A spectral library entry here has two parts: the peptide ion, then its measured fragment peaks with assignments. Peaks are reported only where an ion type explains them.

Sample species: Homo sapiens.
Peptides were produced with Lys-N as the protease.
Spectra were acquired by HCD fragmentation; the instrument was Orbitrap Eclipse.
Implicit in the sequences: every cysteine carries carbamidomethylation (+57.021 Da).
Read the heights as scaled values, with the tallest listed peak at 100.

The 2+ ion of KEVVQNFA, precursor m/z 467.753
120.081 = 100% "imm F"; 228.134 = 4% "VQ internal"; 234.124 = 6% "NF-CO internal";
237.123 = 11% "y2"; 240.134 = 5% "b2-H2O"; 243.109 = 4% "QN internal";
258.146 = 4% "b2"; 262.118 = 4% "NF internal"; 292.675 = 5% "b5++";
339.205 = 4% "b3-H2O"; 357.212 = 14% "b3"; 428.285 = 4% "a4";
438.278 = 2% "b4-H2O"; 456.282 = 22% "b4"; 567.314 = 4% "b5-NH3";
584.337 = 18% "b5"; 681.357 = 17% "b6-NH3"; 698.382 = 25% "b6"
Conf.: secure

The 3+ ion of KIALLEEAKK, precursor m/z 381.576
129.102 = 100% "y1-H2O"; 130.086 = 4% "y1-NH3"; 147.112 = 9% "y1";
214.189 = 4% "a2"; 229.142 = 6% "y4-H2O++"; 275.209 = 9% "y2";
293.662 = 8% "y5-H2O++"; 296.198 = 11% "b3-NH3"; 313.222 = 8% "b3";
346.245 = 11% "y3"; 359.210 = 5% "y6++"; 375.906 = 4% "parent-NH3+++";
398.311 = 11% "a4"; 409.281 = 8% "b4-NH3"; 426.307 = 22% "b4";
457.278 = 6% "y4-H2O"; 475.286 = 21% "y4"; 511.398 = 8% "a5";
539.393 = 10% "b5"; 586.317 = 18% "y5-H2O"; 604.330 = 27% "y5";
717.418 = 18% "y6"; 830.488 = 7% "y7"; 901.533 = 6% "y8"
Conf.: secure

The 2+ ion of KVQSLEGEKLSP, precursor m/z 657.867
203.102 = 75% "y2"; 228.170 = 14% "b2"; 315.165 = 9% "VQS internal";
356.230 = 13% "b3"; 547.812 = 35% "b10-H2O++"; 556.347 = 14% "b5";
556.819 = 39% "b10++"; 591.330 = 22% "b11-H2O++"; 591.827 = 23% "b11-NH3++";
600.334 = 100% "b11++"; 630.343 = 14% "y6"; 648.862 = 16% "parent-H2O++";
685.388 = 24% "b6"; 742.410 = 9% "b7"; 759.383 = 10% "y7";
853.437 = 9% "b8-H2O"; 871.450 = 66% "b8"; 959.501 = 10% "y9";
999.543 = 43% "b9"; 1070.542 = 9% "y10-NH3"; 1087.570 = 17% "y10";
1094.624 = 19% "b10-H2O"; 1112.628 = 36% "b10"; 1186.629 = 9% "y11";
1199.661 = 25% "b11"
Conf.: secure